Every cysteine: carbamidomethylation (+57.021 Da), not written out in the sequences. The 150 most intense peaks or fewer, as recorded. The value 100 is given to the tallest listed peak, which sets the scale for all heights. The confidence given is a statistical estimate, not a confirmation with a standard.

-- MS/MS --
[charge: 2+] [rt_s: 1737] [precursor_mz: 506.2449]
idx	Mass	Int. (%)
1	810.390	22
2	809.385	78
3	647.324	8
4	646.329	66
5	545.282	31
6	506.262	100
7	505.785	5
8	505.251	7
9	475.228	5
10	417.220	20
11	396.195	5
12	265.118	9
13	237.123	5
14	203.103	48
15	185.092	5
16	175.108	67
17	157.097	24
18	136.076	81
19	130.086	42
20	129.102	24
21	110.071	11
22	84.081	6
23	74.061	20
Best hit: TTYTQQNR, 0.99
Formula: C41H66N14O16
Calculated mass: 1010.4781 Da
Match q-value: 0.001
Source protein: Type VI secretion system effector, Hcp1 family (PP_3089, Q88IB0)
Location: 151-158
Species: Pseudomonas putida
Precursor neutral mass: 1010.475 Da
Residues the ladder does not order: Q6-R8
Ions assigned:
417.220 y3
545.282 y4
646.329 y5
809.385 y6
203.103 b2
396.195 y6-18(2+)
185.092 b2-18
74.061 a1
175.108 a2
237.123 TY-28 internal
265.118 TY internal
136.076 immonium Y
810.390 y6+i

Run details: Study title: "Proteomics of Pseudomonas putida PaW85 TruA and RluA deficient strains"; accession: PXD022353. The biological source of the sample is Pseudomonas putida KT2440. Recorded for this sample: strain: PaW85 (KT2440 isogenic); material: whole cells; genotype: rluA deletion; medium: M9 glucose + casamino acids; time: mid-log phase. Digestion of the proteins employed trypsin. The instrument used was LTQ Orbitrap XL.